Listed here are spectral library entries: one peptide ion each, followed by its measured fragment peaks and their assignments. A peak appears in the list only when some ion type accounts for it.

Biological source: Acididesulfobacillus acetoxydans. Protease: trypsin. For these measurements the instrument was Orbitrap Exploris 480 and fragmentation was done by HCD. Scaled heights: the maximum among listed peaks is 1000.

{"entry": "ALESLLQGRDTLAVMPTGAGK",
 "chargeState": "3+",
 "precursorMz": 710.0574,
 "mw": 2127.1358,
 "masses": [102.06, 104.05, 129.10, 147.11, 157.13, 173.13, 185.13, 201.12, 204.14, 287.14, 332.20, 530.30, 583.82, 643.33, 661.34, 687.37, 704.38, 751.40, 760.40, 791.42, 807.94, 831.45, 864.48, 908.00, 963.51, 972.53, 1184.63],
 "heights": [165, 137, 607, 135, 927, 249, 530, 261, 147, 234, 143, 1000, 109, 136, 525, 275, 172, 249, 268, 177, 611, 350, 251, 581, 163, 734, 158],
 "label": ["Imm-E", "Imm-M", "y1-H2O", "y1", "a2", "SL-CO internal", "b2", "SL internal", "y2", "TGAG internal", "y4", "y6", "b11-H2O^2+", "y7-H2O", "y7", "y14^2+", "precursor-NH3^3+", "y15^2+", "y8", "b15-NH3^2+", "y16^2+", "y9", "y17^2+", "y18^2+", "y19-H2O^2+", "y19^2+", "b11"]}
Confidence in the match: 99%

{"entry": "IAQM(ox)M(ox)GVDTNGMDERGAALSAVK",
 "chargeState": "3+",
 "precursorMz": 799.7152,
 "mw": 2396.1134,
 "masses": [101.07, 129.10, 147.11, 157.13, 185.13, 200.11, 246.18, 313.19, 404.25, 460.23, 501.29, 652.84, 653.34, 695.65, 709.86, 738.34, 760.38, 762.02, 778.39, 817.90, 867.43, 895.94, 937.46, 969.46, 1001.58, 1010.98, 1042.98, 1098.50],
 "heights": [260, 136, 253, 137, 108, 98, 94, 211, 65, 99, 257, 101, 109, 176, 184, 208, 293, 145, 272, 770, 266, 1000, 253, 466, 95, 425, 426, 84],
 "label": ["Imm-Q", "y1-H2O", "y1", "a2", "b2", "AQ internal", "y2", "b3", "y4", "b4", "y10^2+", "y13^2+", "y13^2+ isotope", "y20^3+", "y14^2+", "y21^3+", "y15^2+", "y22^3+", "precursor-CH4SO^3+", "y16^2+", "y17^2+", "y18^2+", "y19-CH4SO^2+", "y19^2+", "y10", "y20-CH4SO^2+", "y20^2+", "y21-NH3^2+"]}
Confidence in the match: 99%